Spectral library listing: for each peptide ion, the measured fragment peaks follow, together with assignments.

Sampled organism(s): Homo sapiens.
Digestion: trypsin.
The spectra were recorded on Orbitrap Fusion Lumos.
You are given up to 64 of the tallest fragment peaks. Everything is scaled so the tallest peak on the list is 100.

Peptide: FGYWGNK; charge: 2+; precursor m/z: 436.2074
110.071 3
120.080 100 immonium F
129.102 14 y(1)-H2O
130.064 2
130.085 2 y(1)-NH3
132.081 2
136.075 34 immonium Y
147.112 5 y(1)
149.127 4
149.135 12
149.176 2
159.091 12 immonium W
175.119 3
177.102 8 a(2)
183.113 2
191.080 3
193.097 3 internal GY-CO
200.139 1
201.103 1
201.123 2
204.134 3
205.097 9 b(2)
211.107 1
221.091 1 internal GY
226.118 4
228.134 5
244.105 2 internal WG
244.130 3 y(2)-NH3
261.156 11 y(2)
273.156 1
283.141 4
301.148 2 y(3)-NH3
317.218 4
318.177 19 y(3)
318.217 1
322.154 4
327.202 2
334.162 2 y(5)(2+)
350.151 4 b(3)-H2O
358.150 3 internal WGN
359.133 2
368.158 2 b(3)
395.264 2
407.168 2 internal GYW
430.297 2
431.305 3
440.286 2
464.192 2 internal GYWG
470.201 2
487.234 3 y(4)-NH3
504.256 23 y(4)
530.370 2
643.455 3
667.320 9 y(5)
707.305 2
724.340 30 y(6)
757.497 3
Reliability: 0.99